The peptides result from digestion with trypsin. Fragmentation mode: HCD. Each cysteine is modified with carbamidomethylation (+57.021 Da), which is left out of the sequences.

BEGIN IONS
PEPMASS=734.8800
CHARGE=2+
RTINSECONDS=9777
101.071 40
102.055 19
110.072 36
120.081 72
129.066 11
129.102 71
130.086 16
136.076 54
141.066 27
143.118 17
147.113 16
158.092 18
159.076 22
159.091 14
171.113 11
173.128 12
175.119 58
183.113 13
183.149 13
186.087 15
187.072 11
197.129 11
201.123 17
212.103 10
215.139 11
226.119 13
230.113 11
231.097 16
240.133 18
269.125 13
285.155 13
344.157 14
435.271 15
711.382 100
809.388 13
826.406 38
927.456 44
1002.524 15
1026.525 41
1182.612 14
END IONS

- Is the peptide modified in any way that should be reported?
  Yes (deamidation on N8).

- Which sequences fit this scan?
  GTQGVVTN(+0.98)FEIFR
Confidence: 90%
Alternative assignments: none close

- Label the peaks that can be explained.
  y1 = 175.119, y3 = 435.271, y5 = 711.382, y6 = 826.406, y7 = 927.456, y8 = 1026.525, y10 = 1182.612, b2 = 159.076, b4 = 344.157, y1-NH3 = 158.092, y6-NH3 = 809.388, b2-H2O = 141.066, b3-H2O = 269.125, int VT-CO = 173.128, int VT-H2O = 183.113, int QG = 186.087, int VT = 201.123, int TQ-H2O = 212.103, int TQ = 230.113, int QGV = 285.155, immonium Q = 101.071, immonium E = 102.055, immonium F = 120.081

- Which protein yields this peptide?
  Eukaryotic translation initiation factor 3 subunit B (EIF3B, P55884), residues 536 to 548.

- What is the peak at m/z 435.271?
  Peak at m/z 435.271, assigned y3: the last 3 residues (IFR), charge 1+.